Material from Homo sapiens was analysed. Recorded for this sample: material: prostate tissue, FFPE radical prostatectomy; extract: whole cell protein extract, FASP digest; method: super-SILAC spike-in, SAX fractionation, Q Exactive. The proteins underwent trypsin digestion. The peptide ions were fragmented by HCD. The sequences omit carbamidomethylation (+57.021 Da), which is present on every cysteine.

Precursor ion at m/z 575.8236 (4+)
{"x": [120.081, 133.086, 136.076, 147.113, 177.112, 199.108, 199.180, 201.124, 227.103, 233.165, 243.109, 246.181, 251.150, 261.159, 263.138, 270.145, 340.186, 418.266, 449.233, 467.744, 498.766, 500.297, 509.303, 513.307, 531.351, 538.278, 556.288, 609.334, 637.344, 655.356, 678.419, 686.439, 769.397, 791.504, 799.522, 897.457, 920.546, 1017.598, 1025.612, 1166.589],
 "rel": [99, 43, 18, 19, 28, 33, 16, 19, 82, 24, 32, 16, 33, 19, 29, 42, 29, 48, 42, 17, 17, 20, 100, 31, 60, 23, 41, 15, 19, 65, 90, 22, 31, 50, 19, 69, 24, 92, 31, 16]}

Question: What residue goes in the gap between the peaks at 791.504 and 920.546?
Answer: Here the gap is 129.042, a match for glutamate (E) with its residue mass of 129.043.

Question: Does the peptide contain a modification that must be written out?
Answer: No.

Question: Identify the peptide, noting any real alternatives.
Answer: IHGFTVNQVTSVPELFLTAVK
How sure: confident
Could also be: none

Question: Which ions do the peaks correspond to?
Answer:
* 147.113 = y1+
* 246.181 = y2+
* 418.266 = y4+
* 531.351 = y5+
* 678.419 = y6+
* 791.504 = y7+
* 920.546 = y8+
* 1017.598 = y9+
* 509.303 = y9++
* 251.150 = b2+
* 556.288 = b5+
* 655.356 = b6+
* 769.397 = b7+
* 897.457 = b8+
* 449.233 = b8++
* 498.766 = b9++
* 201.124 = y4-NH3++
* 500.297 = y9-H2O++
* 538.278 = b5-H2O+
* 637.344 = b6-H2O+
* 1166.589 = b11-H2O+
* 199.108 = int(PE-CO)
* 227.103 = int(PE)
* 233.165 = int(LF-CO)
* 243.109 = int(NQ)
* 261.159 = int(LF)
* 340.186 = int(PEL)
* 120.081 = imm F

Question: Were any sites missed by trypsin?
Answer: No missed sites.

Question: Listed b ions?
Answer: b2, b5, b6, b7, b8 and b9.

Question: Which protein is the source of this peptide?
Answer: Presequence protease, mitochondrial (PITRM1, Q5JRX3), residues 46 to 66.

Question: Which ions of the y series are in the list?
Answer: y1, y2, y4, y5, y6, y7, y8 and y9.